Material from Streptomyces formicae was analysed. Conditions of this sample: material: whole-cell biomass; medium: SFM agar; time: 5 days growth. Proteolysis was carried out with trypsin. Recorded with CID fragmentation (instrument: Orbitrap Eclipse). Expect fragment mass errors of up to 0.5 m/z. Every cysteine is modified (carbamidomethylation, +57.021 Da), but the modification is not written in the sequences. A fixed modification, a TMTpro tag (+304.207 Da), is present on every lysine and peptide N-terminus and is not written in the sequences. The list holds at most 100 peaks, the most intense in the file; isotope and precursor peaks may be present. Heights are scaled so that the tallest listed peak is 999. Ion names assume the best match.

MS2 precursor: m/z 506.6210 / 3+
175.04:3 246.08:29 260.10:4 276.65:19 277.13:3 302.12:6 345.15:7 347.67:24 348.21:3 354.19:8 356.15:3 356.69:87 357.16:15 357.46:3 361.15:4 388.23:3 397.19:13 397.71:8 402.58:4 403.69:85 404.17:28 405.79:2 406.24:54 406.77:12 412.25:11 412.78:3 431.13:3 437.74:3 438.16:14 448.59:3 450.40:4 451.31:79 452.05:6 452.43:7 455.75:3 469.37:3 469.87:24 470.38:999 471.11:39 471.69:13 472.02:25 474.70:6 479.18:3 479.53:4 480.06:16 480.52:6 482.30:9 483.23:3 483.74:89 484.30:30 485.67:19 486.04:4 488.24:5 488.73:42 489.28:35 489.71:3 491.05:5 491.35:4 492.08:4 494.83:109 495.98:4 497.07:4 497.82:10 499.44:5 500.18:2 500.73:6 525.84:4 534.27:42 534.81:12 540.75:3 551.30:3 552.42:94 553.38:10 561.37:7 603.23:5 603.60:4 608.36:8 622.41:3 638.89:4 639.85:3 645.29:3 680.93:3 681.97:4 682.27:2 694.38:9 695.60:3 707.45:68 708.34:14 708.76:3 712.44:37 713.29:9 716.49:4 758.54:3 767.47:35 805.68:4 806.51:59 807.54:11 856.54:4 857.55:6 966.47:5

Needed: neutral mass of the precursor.
1516.841 Da, which is the difference m/z − 1.00728 multiplied by 3.

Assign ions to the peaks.
mz,ion
451.31,y_1 +K
552.42,y_2 +T
712.44,y_3 +C
356.69,y_3^2
707.45,b_4
806.51,b_5 +V
403.69,b_5^2
483.74,b_6^2 +C
553.38,y_2+i
708.34,b_4+i
713.29,y_3+i
807.54,b_5+i

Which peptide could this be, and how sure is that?
ESSVVCTK
Probability: 0.98

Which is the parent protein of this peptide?
Probable subtilase-type protease inhibitor (sti, A0A291Q0S2), residues 97 to 104.

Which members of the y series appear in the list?
y1, y2 and y3.

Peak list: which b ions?
b4, b5 and b6.